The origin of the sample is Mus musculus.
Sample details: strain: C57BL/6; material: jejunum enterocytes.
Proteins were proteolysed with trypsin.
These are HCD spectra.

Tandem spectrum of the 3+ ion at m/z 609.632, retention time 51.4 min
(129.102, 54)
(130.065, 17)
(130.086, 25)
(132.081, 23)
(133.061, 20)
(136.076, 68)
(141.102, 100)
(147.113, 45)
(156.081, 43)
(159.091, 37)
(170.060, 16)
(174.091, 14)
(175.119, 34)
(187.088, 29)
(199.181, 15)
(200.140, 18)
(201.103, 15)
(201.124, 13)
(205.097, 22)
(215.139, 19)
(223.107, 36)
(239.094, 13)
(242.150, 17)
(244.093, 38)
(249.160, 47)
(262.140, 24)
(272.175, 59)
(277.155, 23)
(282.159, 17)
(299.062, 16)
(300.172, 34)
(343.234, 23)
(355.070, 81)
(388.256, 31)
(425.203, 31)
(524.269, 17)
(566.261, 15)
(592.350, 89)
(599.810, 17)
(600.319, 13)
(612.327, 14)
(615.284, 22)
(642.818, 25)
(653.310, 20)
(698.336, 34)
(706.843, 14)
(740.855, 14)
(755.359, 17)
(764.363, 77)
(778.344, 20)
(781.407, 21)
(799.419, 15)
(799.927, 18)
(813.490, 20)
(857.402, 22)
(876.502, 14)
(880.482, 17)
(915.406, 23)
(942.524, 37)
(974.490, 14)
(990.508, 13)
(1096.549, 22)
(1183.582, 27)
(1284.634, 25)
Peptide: LWDQTSSEVKEVYDK 99%
PTMs: none
Monoisotopic mass: 1825.8734 Da
Bond coverage: 13 of 14
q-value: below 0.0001
Protein: Retinol dehydrogenase 7 (Rdh7, O88451)
Residues whose order the peaks leave open: S7-E8
Annotated peaks:
129.102  y1-H2O
130.086  y1-NH3
136.076  imm(Y)
147.113  y1
159.091  imm(W)
262.140  y2
272.175  a2
282.159  b2-H2O
300.172  b2
425.203  y3
524.269  y4
642.818  y11(2+)
653.310  y5
698.336  y12-NH3(2+)
706.843  y12(2+)
755.359  y13-H2O(2+)
764.363  y13(2+)
781.407  y6
857.402  y14(2+)
880.482  y7
1096.549  y9
1183.582  y10
1284.634  y11